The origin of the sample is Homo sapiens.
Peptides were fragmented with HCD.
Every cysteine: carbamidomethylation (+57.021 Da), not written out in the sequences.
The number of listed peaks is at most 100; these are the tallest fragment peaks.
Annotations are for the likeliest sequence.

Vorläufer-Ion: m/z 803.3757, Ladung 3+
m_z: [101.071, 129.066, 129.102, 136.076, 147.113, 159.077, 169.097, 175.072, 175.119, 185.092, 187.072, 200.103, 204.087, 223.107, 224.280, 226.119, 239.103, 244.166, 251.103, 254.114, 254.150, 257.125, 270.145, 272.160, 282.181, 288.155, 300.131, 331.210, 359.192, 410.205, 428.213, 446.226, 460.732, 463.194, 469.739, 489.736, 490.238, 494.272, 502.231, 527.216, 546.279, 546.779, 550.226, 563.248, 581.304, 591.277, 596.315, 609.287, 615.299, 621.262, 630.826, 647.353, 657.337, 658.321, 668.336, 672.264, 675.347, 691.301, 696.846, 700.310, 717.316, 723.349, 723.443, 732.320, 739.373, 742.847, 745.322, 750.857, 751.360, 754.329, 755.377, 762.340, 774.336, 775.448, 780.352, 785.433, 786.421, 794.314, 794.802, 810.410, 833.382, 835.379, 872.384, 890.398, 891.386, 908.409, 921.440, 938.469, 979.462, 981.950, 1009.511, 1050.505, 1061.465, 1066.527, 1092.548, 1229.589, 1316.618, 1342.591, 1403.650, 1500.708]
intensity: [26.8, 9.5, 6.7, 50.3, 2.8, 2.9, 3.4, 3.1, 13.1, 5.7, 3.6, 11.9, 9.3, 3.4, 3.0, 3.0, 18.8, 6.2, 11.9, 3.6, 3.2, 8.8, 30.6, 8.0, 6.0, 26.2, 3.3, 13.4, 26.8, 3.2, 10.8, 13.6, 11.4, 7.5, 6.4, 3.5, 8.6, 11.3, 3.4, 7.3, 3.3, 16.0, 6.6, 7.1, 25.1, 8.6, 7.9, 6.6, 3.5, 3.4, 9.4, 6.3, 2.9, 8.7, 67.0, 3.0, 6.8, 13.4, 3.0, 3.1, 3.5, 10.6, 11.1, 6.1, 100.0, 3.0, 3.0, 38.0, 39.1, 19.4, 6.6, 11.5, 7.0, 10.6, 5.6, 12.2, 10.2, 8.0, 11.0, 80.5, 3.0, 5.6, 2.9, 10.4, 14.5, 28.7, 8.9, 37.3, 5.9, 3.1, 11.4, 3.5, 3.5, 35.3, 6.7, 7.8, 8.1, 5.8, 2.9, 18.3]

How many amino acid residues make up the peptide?
24 residues.

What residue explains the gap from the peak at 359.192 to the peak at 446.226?
That is a gap of 87.034, so it matches serine (S) (residue mass 87.032).

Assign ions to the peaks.
y1 +R at 175.119, y3 +GV at 331.210, y4 +Y at 494.272, y5 +S at 581.304, y6 +S at 668.336, y7 +A at 739.373, y8 +A at 810.410, y9 +Q at 938.469, y9++ at 469.739, y10 +A at 1009.511, y11 +G at 1066.527, y12 +Y at 1229.589, y12++ at 615.299, y13 +S at 1316.618, y14 +S at 1403.650, y15 +P at 1500.708, y15++ at 750.857, y19++ at 981.950, b2 +SS at 175.072, b3 +L at 288.155, b4 +A at 359.192, b5 +S at 446.226, b6 +Y at 609.287, b8 +GN at 780.352, b9 +Q at 908.409, b13 at 1342.591, y9-NH3 at 921.440, y9-H2O++ at 460.732, b3-H2O at 270.145, b5-H2O at 428.213, b6-H2O at 591.277, b8-H2O at 762.340, b9-H2O at 890.398, b9-NH3 at 891.386, internal GA at 129.066, internal AS at 159.077, internal PS at 185.092, internal AQ at 200.103, internal SY-CO at 223.107, internal QP at 226.119, internal SY at 251.103, internal SLA-H2O at 254.150, internal GAQ at 257.125, internal SLA at 272.160, internal GNQ at 300.131, internal YGNQ at 463.194, internal PSSYGA at 563.248, imm. Q at 101.071, imm. Y at 136.076, y15++ isotope at 751.360

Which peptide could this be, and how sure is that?
  SSLASYGNQPSSYGAQAASSYGVR 99%

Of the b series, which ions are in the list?
b2, b3, b4, b5, b6, b8, b9 and b13.

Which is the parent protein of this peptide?
RNA-binding protein 14 (RBM14, Q96PK6), residues 336 to 359.

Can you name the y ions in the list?
y1, y3, y4, y5, y6, y7, y8, y9, y10, y11, y12, y13, y14, y15 and y19.